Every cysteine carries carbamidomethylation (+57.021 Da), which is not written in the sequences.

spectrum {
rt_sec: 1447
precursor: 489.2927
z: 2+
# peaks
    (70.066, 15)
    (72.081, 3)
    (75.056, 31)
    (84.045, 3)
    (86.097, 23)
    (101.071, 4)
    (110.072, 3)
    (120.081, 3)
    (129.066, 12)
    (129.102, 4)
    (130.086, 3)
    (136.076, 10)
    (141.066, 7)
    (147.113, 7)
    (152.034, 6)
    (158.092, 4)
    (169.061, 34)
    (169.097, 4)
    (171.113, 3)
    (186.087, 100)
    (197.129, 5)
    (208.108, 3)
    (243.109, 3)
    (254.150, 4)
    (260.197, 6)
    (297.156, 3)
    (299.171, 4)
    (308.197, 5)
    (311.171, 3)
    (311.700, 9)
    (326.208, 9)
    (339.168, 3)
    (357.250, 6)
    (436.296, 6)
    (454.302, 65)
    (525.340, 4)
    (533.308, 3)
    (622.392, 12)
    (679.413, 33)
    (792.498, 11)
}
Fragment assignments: {"147.11": "y1 +K", "260.20": "y2 +L", "357.25": "y3 +P", "454.30": "y4 +P", "525.34": "y5 +A", "622.39": "y6 +P", "311.70": "y6^2", "679.41": "y7 +G", "792.50": "y8 +I", "186.09": "b2 +GQ", "299.17": "b3 +I", "129.10": "y1-H2O", "130.09": "y1-NH3", "169.06": "b2-NH3", "339.17": "b4-NH3", "158.09": "a2", "169.10": "int. PA", "171.11": "int. IG", "308.20": "int. PPL", "70.07": "imm(P)", "84.05": "imm(Q-NH3)", "86.10": "imm(L/I)", "101.07": "imm(Q)"}
Top hit: GQIGPAPPLK (near certain, 99%)
Calculated mass: 976.5706 Da; Mass error: +0.3 ppm; Matched intensity: 76%; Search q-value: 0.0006; Protein match: Multifunctional protein CAD (CAD, P27708); Position in protein: 1441-1450; Specificity: one end was not made by the enzyme; Order not shown by the fragments: G1-Q2

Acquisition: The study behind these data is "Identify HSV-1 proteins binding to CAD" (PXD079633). Origin (species): Homo sapiens. Experimental condition: strain: HEK293T; material: cell lysate; genotype: overexpression of Flag-tagged CAD; treatment: HSV-1 infection. Proteins were subjected to digestion with trypsin. Peptides were fragmented with HCD and the spectra were recorded on Q Exactive.